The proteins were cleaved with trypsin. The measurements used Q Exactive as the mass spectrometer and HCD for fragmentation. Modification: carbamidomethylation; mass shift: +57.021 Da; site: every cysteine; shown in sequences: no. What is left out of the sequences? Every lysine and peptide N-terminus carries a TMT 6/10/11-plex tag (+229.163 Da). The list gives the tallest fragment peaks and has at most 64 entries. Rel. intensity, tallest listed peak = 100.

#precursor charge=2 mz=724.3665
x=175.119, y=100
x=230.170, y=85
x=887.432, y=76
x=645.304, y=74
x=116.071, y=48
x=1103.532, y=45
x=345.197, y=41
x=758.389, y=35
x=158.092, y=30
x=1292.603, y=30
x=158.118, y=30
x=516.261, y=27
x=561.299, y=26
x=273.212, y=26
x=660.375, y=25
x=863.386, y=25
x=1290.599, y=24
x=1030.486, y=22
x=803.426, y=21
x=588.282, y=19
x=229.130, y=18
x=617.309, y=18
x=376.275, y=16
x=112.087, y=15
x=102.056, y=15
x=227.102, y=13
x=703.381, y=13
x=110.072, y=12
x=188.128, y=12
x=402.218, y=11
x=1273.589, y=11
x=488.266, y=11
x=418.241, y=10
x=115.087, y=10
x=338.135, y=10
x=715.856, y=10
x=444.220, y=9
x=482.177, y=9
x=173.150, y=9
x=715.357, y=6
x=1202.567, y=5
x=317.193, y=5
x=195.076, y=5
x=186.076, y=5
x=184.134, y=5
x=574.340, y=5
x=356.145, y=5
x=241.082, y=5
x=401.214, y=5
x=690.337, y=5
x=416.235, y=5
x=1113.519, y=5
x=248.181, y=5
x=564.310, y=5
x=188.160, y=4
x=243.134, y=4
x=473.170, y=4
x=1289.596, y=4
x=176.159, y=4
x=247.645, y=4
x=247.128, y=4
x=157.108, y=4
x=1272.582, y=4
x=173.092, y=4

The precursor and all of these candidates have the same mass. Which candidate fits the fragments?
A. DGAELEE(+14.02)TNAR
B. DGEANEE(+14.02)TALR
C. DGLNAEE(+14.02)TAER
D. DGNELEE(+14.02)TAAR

It's D: DGNELEE(+14.02)TAAR. Tally of matched b and y ions: 6 for A, 5 for B, 5 for C and 15 for D.

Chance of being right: 0.90
Identified fragments: 102.056: imm. E | 112.087: imm. R-NH3 | 157.108: y1-H2O | 158.092: y1-NH3 | 173.092: int TA | 175.119: y1 | 229.130: y2-NH3 | 230.170: whole tag | 243.134: int EL | 317.193: y3 | 345.197: b1 | 401.214: y4-NH3 | 402.218: b2 | 418.241: y4 | 488.266: a3 | 516.261: b3 | 561.299: y5 | 617.309: a4 | 645.304: b4 | 690.337: y6 | 715.357: parent-H2O++ | 715.856: parent-NH3++ | 758.389: b5 | 803.426: y7 | 887.432: b6 | 1030.486: b7 | 1103.532: y10 | 1113.519: b8-H2O | 1202.567: b9